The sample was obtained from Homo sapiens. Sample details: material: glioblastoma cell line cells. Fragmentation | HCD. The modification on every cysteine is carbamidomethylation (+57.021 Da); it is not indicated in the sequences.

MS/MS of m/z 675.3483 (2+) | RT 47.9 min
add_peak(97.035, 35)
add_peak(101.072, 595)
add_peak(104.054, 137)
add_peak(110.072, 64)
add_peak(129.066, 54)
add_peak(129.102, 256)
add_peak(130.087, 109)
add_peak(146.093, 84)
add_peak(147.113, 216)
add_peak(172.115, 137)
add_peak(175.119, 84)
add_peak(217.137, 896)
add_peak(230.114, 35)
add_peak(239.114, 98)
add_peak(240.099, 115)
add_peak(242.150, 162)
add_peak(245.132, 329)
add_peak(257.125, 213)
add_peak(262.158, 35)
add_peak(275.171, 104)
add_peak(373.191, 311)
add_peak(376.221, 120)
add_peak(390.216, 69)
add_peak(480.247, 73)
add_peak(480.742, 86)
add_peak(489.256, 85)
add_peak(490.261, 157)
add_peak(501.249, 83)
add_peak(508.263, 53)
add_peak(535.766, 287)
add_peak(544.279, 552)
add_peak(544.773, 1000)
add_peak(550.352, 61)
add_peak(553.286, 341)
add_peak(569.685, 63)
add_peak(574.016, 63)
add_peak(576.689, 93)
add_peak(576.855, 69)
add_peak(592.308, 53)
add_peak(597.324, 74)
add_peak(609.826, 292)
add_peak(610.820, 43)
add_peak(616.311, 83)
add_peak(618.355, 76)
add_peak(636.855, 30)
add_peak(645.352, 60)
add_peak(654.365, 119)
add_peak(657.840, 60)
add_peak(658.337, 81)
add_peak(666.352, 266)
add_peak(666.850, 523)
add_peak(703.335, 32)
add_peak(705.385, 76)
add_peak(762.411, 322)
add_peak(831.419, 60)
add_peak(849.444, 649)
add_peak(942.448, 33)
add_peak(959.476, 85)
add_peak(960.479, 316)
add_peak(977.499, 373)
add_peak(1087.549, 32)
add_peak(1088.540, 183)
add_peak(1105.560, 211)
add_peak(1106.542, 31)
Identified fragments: 147.113 = y1; 275.171 = y3; 376.221 = y4; 490.261 = y5; 618.355 = y6; 705.385 = y7; 762.411 = y8; 849.444 = y9; 977.499 = y10; 489.256 = y10^2; 1105.560 = y11; 553.286 = y11^2; 609.826 = y12^2; 245.132 = b2; 373.191 = b3; 501.249 = b4; 129.102 = y1-H2O; 130.087 = y1-NH3; 960.479 = y10-NH3; 480.247 = y10-H2O^2; 480.742 = y10-NH3^2; 1087.549 = y11-H2O; 1088.540 = y11-NH3; 544.279 = y11-H2O^2; 544.773 = y11-NH3^2; 217.137 = a2; 129.066 = int GA; 230.114 = int TGA; 242.150 = int LQ; 257.125 = int QQ; 101.072 = immonium Q; 104.054 = immonium M
Best match: MLQQSGSKNTGAK - secure
Mods: none
Calculated monoisotopic mass: 1348.6769 Da
Bonds covered: 11 of 12
Residues the ladder does not order: G11-A12